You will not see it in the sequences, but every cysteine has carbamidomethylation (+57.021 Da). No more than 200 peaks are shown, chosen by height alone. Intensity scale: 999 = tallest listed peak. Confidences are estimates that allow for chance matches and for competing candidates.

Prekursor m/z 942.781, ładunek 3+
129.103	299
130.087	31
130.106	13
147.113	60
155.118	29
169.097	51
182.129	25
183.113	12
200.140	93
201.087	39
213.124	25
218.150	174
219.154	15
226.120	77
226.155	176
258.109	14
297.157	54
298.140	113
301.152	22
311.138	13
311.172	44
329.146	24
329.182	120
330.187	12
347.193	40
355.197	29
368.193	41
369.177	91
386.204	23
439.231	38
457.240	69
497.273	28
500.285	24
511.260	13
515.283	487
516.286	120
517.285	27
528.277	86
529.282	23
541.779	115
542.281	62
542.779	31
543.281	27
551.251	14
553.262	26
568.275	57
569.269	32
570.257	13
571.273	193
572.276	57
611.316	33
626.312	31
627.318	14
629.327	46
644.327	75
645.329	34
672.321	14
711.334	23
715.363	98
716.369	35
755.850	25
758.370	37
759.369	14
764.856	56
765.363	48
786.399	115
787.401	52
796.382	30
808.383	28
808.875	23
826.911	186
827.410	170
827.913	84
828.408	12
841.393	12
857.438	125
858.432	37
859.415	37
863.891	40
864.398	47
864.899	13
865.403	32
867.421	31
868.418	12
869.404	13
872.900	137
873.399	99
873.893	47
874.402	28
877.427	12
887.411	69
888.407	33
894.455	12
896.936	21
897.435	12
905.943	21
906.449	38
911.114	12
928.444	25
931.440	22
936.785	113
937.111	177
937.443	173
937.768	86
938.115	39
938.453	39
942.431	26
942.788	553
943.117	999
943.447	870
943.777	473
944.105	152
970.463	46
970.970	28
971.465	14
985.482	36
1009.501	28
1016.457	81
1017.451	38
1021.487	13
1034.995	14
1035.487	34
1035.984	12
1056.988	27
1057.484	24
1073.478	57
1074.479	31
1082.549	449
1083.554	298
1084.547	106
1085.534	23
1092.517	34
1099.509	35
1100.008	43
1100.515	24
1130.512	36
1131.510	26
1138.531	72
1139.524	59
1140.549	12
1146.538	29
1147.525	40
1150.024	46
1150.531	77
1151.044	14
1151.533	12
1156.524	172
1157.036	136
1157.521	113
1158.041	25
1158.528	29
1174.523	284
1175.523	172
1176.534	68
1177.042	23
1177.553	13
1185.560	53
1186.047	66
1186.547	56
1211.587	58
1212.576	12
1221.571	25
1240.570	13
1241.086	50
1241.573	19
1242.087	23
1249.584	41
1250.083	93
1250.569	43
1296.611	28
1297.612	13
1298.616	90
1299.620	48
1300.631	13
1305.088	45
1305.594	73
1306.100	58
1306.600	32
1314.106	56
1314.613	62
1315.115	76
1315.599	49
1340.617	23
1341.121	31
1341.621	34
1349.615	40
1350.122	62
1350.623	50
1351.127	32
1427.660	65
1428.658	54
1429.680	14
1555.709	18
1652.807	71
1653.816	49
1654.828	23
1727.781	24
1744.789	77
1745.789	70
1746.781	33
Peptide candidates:
1) KAEGAATEEEGTPKESEPQAAAEPAEAK, probability 99%
Mods: none; Elemental formula: C117H188N32O49; Theoretical neutral mass: 2825.3203 Da; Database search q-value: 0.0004; Taxon: Homo sapiens; Order not fixed by the main ion series: P13-K14, P18-Q19, P24-A25
Fragment ions: 943.117: prec 3+ isotope; 943.447: prec 3+ 2nd isotope; 942.788: prec 3+; 515.283: y5; 943.777: prec 3+ 3rd isotope; 1082.549: y11; 129.103: y1-H2O; 1083.554: y11 isotope; 1174.523: b12; 571.273: internal PKESE; 826.911: y16 2+; 937.111: prec-H2O 3+ isotope; 226.155: internal PK; 218.150: y2; 937.443: prec-H2O 3+ 2nd isotope; 1156.524: b23 2+; 1175.523: b12 isotope; 827.410: y16 2+ isotope; 872.900: b17 2+; 857.438: y9; 329.182: b3; 516.286: y5 isotope; 786.399: y8; 541.779: y11 2+; 298.140: internal AEP; 936.785: prec-H2O 3+; 1084.547: y11 2nd isotope; 873.399: b17 2+ isotope; 715.363: y7; 200.140: b2; 1250.083: y25 2+ isotope; 369.177: b4-NH3; 1298.616: y13; 528.277: b6; 827.913: y16 2+ 2nd isotope; 1016.457: b10; 226.120: internal PQ; 1150.531: y22 2+ isotope; 1744.789: b17; 1315.115: y26 2+ 2nd isotope; 644.327: y6; 1305.594: b26 2+ isotope; 1652.807: y16; 1745.789: b17 isotope; 457.240: b5; 887.411: b9; 1176.534: b12 2nd isotope; 1427.660: y14; 1314.613: y26 2+ isotope; 542.281: y11 2+ isotope; 1350.122: y27 2+ isotope; 147.113: y1; 1306.100: b26 2+ 2nd isotope; 1211.587: y12; 568.275: internal PQAAAE; 572.276: internal PKESE isotope; 1073.478: b11; 764.856: b15 2+; 1314.106: y26 2+; 1428.658: y14 isotope; 297.157: internal PQA; 1185.560: y23 2+; 787.401: y8 isotope; 169.097: internal PA; 1350.623: y27 2+ 2nd isotope; 1653.816: y16 isotope; 1299.620: y13 isotope; 765.363: b15 2+ isotope; 873.893: b17 2+ 2nd isotope; 864.398: b17-H2O 2+ isotope; 1150.024: y22 2+; 629.327: b7; 970.463: y19 2+; 1305.088: b26 2+; 311.172: b3-H2O; 1100.008: y21 2+ isotope; 1249.584: y25 2+; 368.193: b4-H2O; 347.193: y3; 1349.615: y27 2+; 863.891: b17-H2O 2+; 1147.525: b23-H2O 2+; 201.087: internal AE; 439.231: b5-H2O; 906.449: y18 2+ isotope; 758.370: b8; 859.415: a9; 1099.509: y21 2+; 716.369: y7 isotope; 645.329: y6 isotope; 1341.621: b27 2+ 2nd isotope; 611.316: b7-H2O; 888.407: b9 isotope; 1746.781: b17 2nd isotope; 1306.600: b26 2+ 3rd isotope; 1351.127: y27 2+ 3rd isotope; 626.312: y6-H2O; 1341.121: b27 2+ isotope; 542.779: y11 2+ 2nd isotope; 130.087: y1-NH3; 1074.479: b11 isotope; 355.197: internal PKE; 874.402: b17 2+ 3rd isotope; 970.970: y19 2+ isotope; 497.273: y5-H2O; 808.383: b16 2+; 517.285: y5 2nd isotope; 543.281: y11 2+ 3rd isotope; 182.129: b2-H2O; 755.850: b15-H2O 2+; 1100.515: y21 2+ 2nd isotope; 329.146: internal AEGA; 500.285: a6; 1727.781: b17-NH3; 386.204: b4; 529.282: b6 isotope; 1654.828: y16 2nd isotope; 1340.617: b27 2+; 301.152: internal GAAT; 896.936: y18-H2O 2+; 905.943: y18 2+; 219.154: y2 isotope; 627.318: y6-H2O isotope; 759.369: b8 isotope; 971.465: y19 2+ 2nd isotope; 1034.995: y20 2+; 258.109: internal AEG; 864.899: b17-H2O 2+ 2nd isotope; 1240.570: b25 2+; 1300.631: y13 2nd isotope; 869.404: b9-H2O; 130.106: y1-H2O isotope; 183.113: b2-NH3; 897.435: y18-H2O 2+ isotope; 330.187: b3 isotope; 828.408: y16 2+ 3rd isotope; 877.427: y17 2+

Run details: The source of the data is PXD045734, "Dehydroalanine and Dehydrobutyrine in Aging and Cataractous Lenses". The sample was prepared from Homo sapiens. Recorded for this sample: material: lens fiber cells; extract: urea-insoluble fraction. The protease used was trypsin. The peptide ions were fragmented by HCD; the mass spectrometer was Q Exactive.